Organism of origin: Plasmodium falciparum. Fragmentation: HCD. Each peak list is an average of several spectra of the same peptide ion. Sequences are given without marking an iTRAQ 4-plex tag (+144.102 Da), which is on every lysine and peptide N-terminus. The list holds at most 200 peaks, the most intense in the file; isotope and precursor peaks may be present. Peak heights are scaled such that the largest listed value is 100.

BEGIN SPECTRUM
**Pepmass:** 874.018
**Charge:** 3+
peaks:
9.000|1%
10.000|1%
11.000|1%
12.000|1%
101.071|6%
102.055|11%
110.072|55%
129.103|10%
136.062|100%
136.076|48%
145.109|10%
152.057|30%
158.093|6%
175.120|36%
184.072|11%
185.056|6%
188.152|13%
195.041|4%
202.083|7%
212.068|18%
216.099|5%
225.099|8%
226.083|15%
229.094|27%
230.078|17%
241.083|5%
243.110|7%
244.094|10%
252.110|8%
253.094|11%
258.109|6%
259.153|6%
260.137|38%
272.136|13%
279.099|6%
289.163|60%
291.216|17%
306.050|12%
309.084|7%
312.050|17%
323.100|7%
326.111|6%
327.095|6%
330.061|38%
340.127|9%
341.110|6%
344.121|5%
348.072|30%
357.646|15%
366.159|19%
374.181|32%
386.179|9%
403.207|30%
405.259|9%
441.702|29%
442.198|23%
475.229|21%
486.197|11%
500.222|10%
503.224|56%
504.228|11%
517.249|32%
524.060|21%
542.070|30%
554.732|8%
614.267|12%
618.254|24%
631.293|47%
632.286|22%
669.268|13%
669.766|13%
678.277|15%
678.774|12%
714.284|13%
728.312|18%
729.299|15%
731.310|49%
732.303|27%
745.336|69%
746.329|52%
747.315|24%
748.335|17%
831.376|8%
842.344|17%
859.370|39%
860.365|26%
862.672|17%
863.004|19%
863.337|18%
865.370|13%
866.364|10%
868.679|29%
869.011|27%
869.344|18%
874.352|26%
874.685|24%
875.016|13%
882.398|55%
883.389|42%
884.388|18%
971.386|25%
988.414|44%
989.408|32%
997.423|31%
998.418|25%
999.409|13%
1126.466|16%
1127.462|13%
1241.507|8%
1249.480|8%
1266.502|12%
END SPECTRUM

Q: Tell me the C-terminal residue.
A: Arginine [R].

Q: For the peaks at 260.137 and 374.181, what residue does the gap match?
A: Spacing 114.044 -> asparagine (N), residue mass 114.043.

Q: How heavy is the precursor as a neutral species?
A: In daltons, 2619.032, from (m/z − 1.00728) × 3.

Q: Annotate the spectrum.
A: 175.120 = y1; 289.163 = y2; 403.207 = y3; 517.249 = y4; 631.293 = y5; 745.336 = y6; 882.398 = y7; 441.702 = y7++; 997.423 = y8; 1126.466 = y9; 260.137 = b1; 374.181 = b2; 503.224 = b3; 731.310 = b5; 859.370 = b6; 988.414 = b7; 1266.502 = b9; 158.093 = y1-NH3; 272.136 = y2-NH3; 386.179 = y3-NH3; 500.222 = y4-NH3; 614.267 = y5-NH3; 728.312 = y6-NH3; 865.370 = y7-NH3; 554.732 = y9-H2O++; 669.268 = y11-NH3++; 486.197 = b3-NH3; 714.284 = b5-NH3; 842.344 = b6-NH3; 971.386 = b7-NH3; 1249.480 = b9-NH3; 475.229 = a3; 831.376 = a6; 202.083 = internal-DN-CO; 216.099 = internal-NE-CO; 225.099 = internal-DH-CO; 226.083 = internal-NE-H2O; 229.094 = internal-NN; 230.078 = internal-DN; 243.110 = internal-NQ; 244.094 = internal-NE; 252.110 = internal-HN; 253.094 = internal-DH; 258.109 = internal-QE; 279.099 = internal-YD; 344.121 = internal-DNN; 366.159 = internal-HNN; 101.071 = immonium Q; 102.055 = immonium E; 110.072 = immonium H; 136.076 = immonium Y; 145.109 = cleaved tag; 442.198 = y7++ isotope; 504.228 = b3 isotope; 632.286 = y5 isotope; 669.766 = y11-NH3++ isotope; 732.303 = b5 isotope; 746.329 = y6 isotope; 860.365 = b6 isotope; 866.364 = y7-NH3 isotope; 883.389 = y7 isotope; 884.388 = y7 2nd isotope; 989.408 = b7 isotope; 998.418 = y8 isotope; 999.409 = y8 2nd isotope; 1127.462 = y9 isotope

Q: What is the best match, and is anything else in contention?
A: DNENNQEYDNNEDHNNNNNR
How sure: 99%

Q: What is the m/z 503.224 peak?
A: m/z 503.224, ion b3, the first 3 residues (DNE), charge 1+.

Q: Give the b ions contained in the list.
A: b1, b2, b3, b5, b6, b7 and b9.

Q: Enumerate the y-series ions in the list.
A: y1, y2, y3, y4, y5, y6, y7, y8 and y9.